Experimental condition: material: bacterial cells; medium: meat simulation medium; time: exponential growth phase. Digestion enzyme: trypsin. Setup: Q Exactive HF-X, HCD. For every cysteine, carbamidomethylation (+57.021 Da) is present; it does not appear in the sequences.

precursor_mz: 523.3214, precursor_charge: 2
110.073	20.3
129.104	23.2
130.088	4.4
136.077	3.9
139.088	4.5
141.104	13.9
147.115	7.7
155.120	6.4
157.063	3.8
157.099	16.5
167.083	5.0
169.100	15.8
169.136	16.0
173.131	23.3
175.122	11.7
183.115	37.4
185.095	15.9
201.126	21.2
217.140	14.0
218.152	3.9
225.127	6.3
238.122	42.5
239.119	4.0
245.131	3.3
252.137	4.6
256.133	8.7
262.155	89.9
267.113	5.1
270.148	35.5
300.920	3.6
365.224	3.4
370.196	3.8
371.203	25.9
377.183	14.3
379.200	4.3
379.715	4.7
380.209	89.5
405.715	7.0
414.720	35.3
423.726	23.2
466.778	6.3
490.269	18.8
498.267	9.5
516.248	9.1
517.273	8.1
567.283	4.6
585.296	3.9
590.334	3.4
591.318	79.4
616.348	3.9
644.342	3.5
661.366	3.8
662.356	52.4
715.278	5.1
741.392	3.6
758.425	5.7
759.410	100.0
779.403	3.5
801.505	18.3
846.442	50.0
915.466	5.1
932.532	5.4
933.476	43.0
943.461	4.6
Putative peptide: LMGNTIIKR 90%
Modified residues: none
Chemical formula: C45H84N14O12S
Calculated monoisotopic mass: 1044.6114 Da
Matched intensity: 5%
Annotated peaks: y1 175.122, a2 217.140, b2 245.131, y8(2+) 466.778, y7 801.505